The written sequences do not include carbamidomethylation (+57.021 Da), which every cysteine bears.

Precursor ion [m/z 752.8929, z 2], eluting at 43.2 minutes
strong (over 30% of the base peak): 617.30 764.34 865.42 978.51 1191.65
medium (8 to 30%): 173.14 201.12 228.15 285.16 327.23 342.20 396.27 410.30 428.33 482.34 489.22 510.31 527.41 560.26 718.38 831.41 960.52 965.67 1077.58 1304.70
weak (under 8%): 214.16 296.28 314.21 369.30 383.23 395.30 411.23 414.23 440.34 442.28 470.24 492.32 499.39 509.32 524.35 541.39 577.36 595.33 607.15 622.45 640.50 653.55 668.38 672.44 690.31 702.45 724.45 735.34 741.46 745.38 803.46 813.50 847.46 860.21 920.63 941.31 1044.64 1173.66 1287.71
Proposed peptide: SLLNVITFGAFGHE
Match probability: 99%
Chemical formula: C70H105N17O20
Calculated monoisotopic mass: 1503.7722 Da
Precursor mass error: -0.6 ppm
Intensity explained: 72%
Peptide ends: one end was not made by the enzyme
Peak annotations: 173.14 = a2; 201.12 = b2; 285.16 = y2; 296.28 = b3-H2O; 314.21 = b3; 342.20 = y3; 410.30 = b4-H2O; 428.33 = b4; 489.22 = y4; 499.39 = a5; 509.32 = b5-H2O; 510.31 = b5-NH3; 527.41 = b5; 560.26 = y5; 617.30 = y6; 622.45 = b6-H2O; 640.50 = b6; 724.45 = b7-NH3; 741.46 = b7; 764.34 = y7; 847.46 = y8-H2O; 865.42 = y8; 960.52 = y9-H2O; 978.51 = y9; 1077.58 = y10; 1173.66 = y11-H2O; 1191.65 = y11; 1287.71 = y12-NH3; 1304.70 = y12

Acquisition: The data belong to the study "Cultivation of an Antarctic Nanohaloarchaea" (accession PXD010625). Sample details: run type: fraction series; organism: Candidatus Nanohaloarchaeum antarcticus with Halorubrum lacusprofundi (enrichment co-culture); material: cells (whole cell protein extract); extract: SDS-PAGE gel slice, in-gel trypsin digest; fraction: gel slice below 52 kDa. For digestion, trypsin was used. Data acquired on Orbitrap Fusion Lumos. Fragment tolerance: 0.5 m/z.